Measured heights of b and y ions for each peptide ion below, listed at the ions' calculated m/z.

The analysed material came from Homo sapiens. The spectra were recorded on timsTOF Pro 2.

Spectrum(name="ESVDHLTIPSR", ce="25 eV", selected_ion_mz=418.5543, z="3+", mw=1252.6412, mz=[262.151, 359.204, 412.243, 472.288, 573.336, 681.320, 686.420, 938.505], rel=[19, 100, 51, 14, 35, 17, 38, 13], label=["y_2", "y_3", "y_7++", "y_4", "y_5", "b_6", "y_6", "y_8"])

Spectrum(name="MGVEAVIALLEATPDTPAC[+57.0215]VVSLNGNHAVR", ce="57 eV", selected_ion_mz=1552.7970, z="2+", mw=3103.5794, mz=[482.283, 587.286, 596.326, 653.348, 700.370, 771.407, 997.575, 1126.618, 1197.655, 1298.702], rel=[41, 41, 54, 18, 20, 52, 100, 46, 23, 41], label=["y_4", "b_6", "y_5", "y_6", "b_7", "b_8", "b_10", "b_11", "b_12", "b_13"])

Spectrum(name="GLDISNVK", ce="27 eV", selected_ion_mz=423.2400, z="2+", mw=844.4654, mz=[246.181, 286.140, 360.224, 447.256, 560.340, 675.367], rel=[86, 26, 74, 65, 34, 100], label=["y_2", "b_3", "y_3", "y_4", "y_5", "y_6"])